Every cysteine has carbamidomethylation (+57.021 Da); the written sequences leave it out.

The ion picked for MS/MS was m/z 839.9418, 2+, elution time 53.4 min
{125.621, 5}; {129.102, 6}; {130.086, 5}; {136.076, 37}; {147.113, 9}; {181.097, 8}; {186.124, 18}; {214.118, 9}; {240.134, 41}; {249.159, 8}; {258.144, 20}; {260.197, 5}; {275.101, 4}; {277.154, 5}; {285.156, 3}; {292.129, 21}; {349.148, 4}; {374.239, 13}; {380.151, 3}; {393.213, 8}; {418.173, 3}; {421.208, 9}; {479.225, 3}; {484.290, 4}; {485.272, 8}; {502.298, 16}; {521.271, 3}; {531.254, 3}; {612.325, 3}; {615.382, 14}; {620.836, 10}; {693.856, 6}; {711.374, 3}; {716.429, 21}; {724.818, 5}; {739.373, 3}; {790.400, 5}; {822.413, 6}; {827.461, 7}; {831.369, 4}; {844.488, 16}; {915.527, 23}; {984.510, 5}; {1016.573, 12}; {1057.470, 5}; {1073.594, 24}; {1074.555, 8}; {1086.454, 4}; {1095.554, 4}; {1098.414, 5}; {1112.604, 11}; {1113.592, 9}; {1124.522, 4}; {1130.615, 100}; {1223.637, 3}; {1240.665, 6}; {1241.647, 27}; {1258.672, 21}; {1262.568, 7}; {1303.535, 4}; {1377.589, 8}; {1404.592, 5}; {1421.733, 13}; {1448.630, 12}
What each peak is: 147.113 -> y1 | 260.197 -> y2 | 374.239 -> y3 | 502.298 -> y4 | 615.382 -> y5 | 716.429 -> y6 | 844.488 -> y7 | 915.527 -> y8 | 1016.573 -> y9 | 1073.594 -> y10 | 1130.615 -> y11 | 1258.672 -> y12 | 1421.733 -> y13 | 711.374 -> y13^2+ | 258.144 -> b3 | 421.208 -> b4 | 129.102 -> y1-H2O | 130.086 -> y1-NH3 | 484.290 -> y4-H2O | 485.272 -> y4-NH3 | 827.461 -> y7-NH3 | 1112.604 -> y11-H2O | 1113.592 -> y11-NH3 | 1240.665 -> y12-H2O | 1241.647 -> y12-NH3 | 620.836 -> y12-H2O^2+ | 240.134 -> b3-H2O | 531.254 -> b5-H2O | 393.213 -> a4 | 249.159 -> int IY-CO | 277.154 -> int IY | 292.129 -> int YQ | 349.148 -> int YQG | 136.076 -> immonium Y
Proposed sequence: GSIYQGGTAQTLQNIK [99%]
Modifications: none
Bond coverage: 13 of 15
Protein: Outer membrane protein beta-barrel domain-containing protein (PBR_0904, D8DVA4)
Protein positions: 310-325
Precursor neutral mass: 1677.869 Da
Residues the ladder does not order: G1-I3

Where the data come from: Taxon: Segatella baroniae B14. Conditions of this sample: strain: B14; material: cells; medium: M2-B. The peptides result from digestion with trypsin. The mass spectrometer used was Q Exactive HF, with HCD as the fragmentation method.